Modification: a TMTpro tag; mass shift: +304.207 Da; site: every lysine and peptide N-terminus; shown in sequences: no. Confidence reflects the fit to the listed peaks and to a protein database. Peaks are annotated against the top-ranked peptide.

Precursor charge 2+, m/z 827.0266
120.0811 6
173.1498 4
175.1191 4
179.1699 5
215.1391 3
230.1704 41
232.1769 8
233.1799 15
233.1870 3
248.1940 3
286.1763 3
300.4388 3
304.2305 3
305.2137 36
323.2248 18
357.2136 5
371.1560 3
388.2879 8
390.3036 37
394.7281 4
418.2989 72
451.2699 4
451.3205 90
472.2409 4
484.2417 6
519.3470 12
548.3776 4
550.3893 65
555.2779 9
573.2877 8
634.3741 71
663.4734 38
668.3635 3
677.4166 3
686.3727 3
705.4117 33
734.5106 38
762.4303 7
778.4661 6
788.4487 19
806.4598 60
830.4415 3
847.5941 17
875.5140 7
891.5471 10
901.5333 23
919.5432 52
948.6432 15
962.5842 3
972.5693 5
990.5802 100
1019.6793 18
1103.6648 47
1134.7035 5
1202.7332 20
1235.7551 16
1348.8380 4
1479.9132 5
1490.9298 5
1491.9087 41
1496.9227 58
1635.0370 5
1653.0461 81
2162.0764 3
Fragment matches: y(1) (451.3205) | y(2) (550.3893) | y(3) (663.4734) | y(4) (734.5106) | y(5) (847.5941) | y(6) (948.6432) | y(7) (1019.6793) | y(8) (1134.7035) | y(9) (1235.7551) | b(1) (418.2989) | b(2) (519.3470) | b(3) (634.3741) | b(4) (705.4117) | b(5) (806.4598) | b(6) (919.5432) | b(7) (990.5802) | b(8) (1103.6648) | b(9) (1202.7332) | b(5)-H2O (788.4487) | b(6)-H2O (901.5333) | b(7)-H2O (972.5693) | a(1) (390.3036) | a(4) (677.4166) | a(5) (778.4661) | a(6) (891.5471) | a(7) (962.5842) | parent (1653.0461) | internal TL (215.1391) | internal ATL (286.1763) | internal ATLA (357.2136) | tag ion (305.2137)
Peptide: ITDATLAIVK
Chance of being right: 99%
Intensity explained: 77%
Backbone bonds with an ion: 9 of 9
Protein match: Acylglycerol kinase, mitochondrial (AGK, Q53H12)
Specificity: one end was not made by the enzyme
Residues whose order the peaks leave open: none

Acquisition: Sample origin: Homo sapiens. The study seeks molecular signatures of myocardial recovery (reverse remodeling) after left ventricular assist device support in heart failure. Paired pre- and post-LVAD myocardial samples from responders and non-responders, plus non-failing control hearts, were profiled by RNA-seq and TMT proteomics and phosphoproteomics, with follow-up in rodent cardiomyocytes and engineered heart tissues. Cleaved with trypsin. MS/MS acquired on Q Exactive HF-X. Fragment m/z values are singly charged equivalents where a charge could be assigned, and as recorded otherwise.